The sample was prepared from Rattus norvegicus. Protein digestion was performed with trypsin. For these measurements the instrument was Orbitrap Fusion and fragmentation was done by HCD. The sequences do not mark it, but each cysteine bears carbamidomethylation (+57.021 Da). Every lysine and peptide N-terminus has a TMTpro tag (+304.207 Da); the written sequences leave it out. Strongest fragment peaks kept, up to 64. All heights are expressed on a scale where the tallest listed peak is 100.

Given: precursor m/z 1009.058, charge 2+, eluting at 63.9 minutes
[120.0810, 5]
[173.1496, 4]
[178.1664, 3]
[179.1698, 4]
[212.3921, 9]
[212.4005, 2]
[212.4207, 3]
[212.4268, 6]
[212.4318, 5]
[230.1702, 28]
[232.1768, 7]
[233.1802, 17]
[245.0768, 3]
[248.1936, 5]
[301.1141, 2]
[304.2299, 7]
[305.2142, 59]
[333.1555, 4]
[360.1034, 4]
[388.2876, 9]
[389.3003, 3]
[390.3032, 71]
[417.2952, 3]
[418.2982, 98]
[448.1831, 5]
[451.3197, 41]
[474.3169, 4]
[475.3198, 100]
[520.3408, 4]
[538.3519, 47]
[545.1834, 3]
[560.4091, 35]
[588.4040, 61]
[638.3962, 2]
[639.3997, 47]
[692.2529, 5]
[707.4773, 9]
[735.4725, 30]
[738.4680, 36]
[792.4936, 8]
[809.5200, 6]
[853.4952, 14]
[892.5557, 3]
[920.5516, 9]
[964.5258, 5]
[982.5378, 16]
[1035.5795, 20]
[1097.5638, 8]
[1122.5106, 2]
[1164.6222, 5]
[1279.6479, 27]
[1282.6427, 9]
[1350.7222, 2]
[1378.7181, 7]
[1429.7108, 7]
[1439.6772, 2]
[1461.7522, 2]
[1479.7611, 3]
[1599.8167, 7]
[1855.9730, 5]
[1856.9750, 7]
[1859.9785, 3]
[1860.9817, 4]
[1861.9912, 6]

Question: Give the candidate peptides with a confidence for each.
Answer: IGIFGQDEDVTSK (0.99)

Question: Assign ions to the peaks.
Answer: imm F = 120.0810; int. DE = 245.0768; int. GQD = 301.1141; tag ion = 305.2142; int. FGQ = 333.1555; int. DED = 360.1034; a1 = 390.3032; b1 = 418.2982; int. FGQD = 448.1831; y1 = 451.3197; b2 = 475.3198; y2-H2O = 520.3408; y2 = 538.3519; a3 = 560.4091; b3 = 588.4040; y3 = 639.3997; a4 = 707.4773; b4 = 735.4725; y4 = 738.4680; b5 = 792.4936; y5 = 853.4952; a6 = 892.5557; b6 = 920.5516; y6-H2O = 964.5258; y6 = 982.5378; b7 = 1035.5795; y7 = 1097.5638; b8 = 1164.6222; b9 = 1279.6479; y9 = 1282.6427; a10 = 1350.7222; b10 = 1378.7181; y10 = 1429.7108; b11-H2O = 1461.7522; b11 = 1479.7611; y12 = 1599.8167

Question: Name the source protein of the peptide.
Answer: Sarcoplasmic/endoplasmic reticulum calcium ATPase 2 (Atp2a2, P11507), residues 638 to 650 (other genes whose proteins hold it: 2).

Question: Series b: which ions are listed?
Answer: b1, b2, b3, b4, b5, b6, b7, b8, b9, b10 and b11.